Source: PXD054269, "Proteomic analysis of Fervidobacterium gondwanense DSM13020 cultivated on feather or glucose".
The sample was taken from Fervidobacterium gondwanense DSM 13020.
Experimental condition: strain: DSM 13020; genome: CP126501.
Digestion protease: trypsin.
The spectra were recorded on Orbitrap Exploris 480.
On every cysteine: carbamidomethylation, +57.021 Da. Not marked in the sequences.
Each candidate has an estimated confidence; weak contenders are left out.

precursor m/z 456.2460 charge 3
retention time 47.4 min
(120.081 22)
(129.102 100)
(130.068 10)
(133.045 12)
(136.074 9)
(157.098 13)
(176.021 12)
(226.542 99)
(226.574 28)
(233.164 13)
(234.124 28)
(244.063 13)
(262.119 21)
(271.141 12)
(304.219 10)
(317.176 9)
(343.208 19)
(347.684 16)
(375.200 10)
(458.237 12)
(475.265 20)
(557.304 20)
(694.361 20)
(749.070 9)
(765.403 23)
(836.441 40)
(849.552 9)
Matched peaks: 120.08 = Imm-F | 129.10 = a(2) | 157.10 = b(2) | 234.12 = internal NF-CO | 262.12 = internal NF | 271.14 = b(3) | 343.21 = y(3) | 347.68 = y(6)++ | 458.24 = y(4) | 475.27 = y(9)++ | 557.30 = y(5) | 694.36 = y(6) | 765.40 = y(7) | 836.44 = y(8)
Shortlist:
  GVNFIAAHVDAPR | 99%
Molecular formula: C61H95N19O17
Calculated monoisotopic mass: 1365.7153 Da
Precursor error: +0.6 ppm
Explained intensity: 60%
Protein: M18 family aminopeptidase (SAMN02745226_00686, A0A1M7SBR1)
Neutral mass: 1365.716 Da